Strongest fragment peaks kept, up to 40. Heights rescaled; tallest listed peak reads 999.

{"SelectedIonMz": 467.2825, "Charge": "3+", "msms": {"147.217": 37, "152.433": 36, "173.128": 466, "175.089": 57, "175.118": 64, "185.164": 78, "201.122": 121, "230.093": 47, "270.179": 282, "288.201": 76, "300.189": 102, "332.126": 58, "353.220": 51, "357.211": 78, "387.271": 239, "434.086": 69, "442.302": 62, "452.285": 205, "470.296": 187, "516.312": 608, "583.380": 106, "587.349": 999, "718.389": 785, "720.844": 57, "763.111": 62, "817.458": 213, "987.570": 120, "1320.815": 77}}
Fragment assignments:
y(1): 175.12
y(2): 288.20
y(3): 387.27
y(4): 516.31
y(5): 587.35
y(6): 718.39
y(7): 817.46
y(9): 987.57
b(2): 201.12
b(3): 300.19
b(5): 470.30
b(6): 583.38
b(5)-H2O: 452.29
a(2): 173.13
a(5): 442.30
int. VIG: 270.18
int. MAE: 332.13
Possible peptides:
1. SLVIGIVMAEVLR, secure
PTMs: none
Molecular formula: C63H114N16O17S
Calculated monoisotopic mass: 1398.8269 Da
Error: -0.8 ppm
Intensity explained: 88%
Bonds covered: 11 of 12
Protein match: Bifunctional ligase/repressor BirA (birA, P06709)
Protein positions: 150-162
Organism: Escherichia coli
Observed mass: 1398.826 Da
Termini: one end was not made by the enzyme
Stretches of unproven order: S1-L2

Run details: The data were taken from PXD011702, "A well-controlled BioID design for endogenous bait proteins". Organism(s): Homo sapiens. Experimental condition: strain: HCT116; material: cells; treatment: doxorubicin and biotin; dose: doxorubicin 1 µM; biotin 50 µM; time: 24 h; medium: McCoy's 5A with dialyzed FBS; extract: streptavidin enrichment of biotinylated proteins. Enzyme: trypsin. Measured on Q Exactive. These are deconvoluted peaks, so an ion of higher charge, the precursor included, can appear at its 1+ m/z.